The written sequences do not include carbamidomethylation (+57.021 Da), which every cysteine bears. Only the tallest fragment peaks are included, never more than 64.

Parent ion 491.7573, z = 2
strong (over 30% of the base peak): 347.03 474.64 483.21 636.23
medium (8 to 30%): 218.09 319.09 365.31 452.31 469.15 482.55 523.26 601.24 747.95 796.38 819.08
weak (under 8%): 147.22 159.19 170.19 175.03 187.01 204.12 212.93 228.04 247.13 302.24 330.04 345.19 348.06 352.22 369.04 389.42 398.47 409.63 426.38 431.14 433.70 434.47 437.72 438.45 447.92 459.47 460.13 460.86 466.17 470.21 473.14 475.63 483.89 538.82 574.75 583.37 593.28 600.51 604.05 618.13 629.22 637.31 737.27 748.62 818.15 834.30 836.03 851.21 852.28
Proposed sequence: WCLASFAK, very strong, 99%
Elemental formula: C46H67N11O11S
Error: +26.3 ppm
Share of listed intensity explained: 39%
Cleavages seen: 7 of 7
Matched peaks:
y1: 147.22
y2: 218.09
y3: 365.31
y4: 452.31
y5: 523.26
y6: 636.23
y7: 796.38
b2: 347.03
b3: 460.13
a2: 319.09
p-H2O^2+: 482.55
y6 isotope: 637.31

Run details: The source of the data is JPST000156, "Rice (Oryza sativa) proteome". The sample originates from Oryza sativa. Experimental condition: material: undifferentiated cultured cells; extract: tryptic digest; fraction: SCX fraction 5. Protein digestion was performed with trypsin. Run on LTQ Orbitrap. Expect fragment mass errors of up to 0.5 m/z.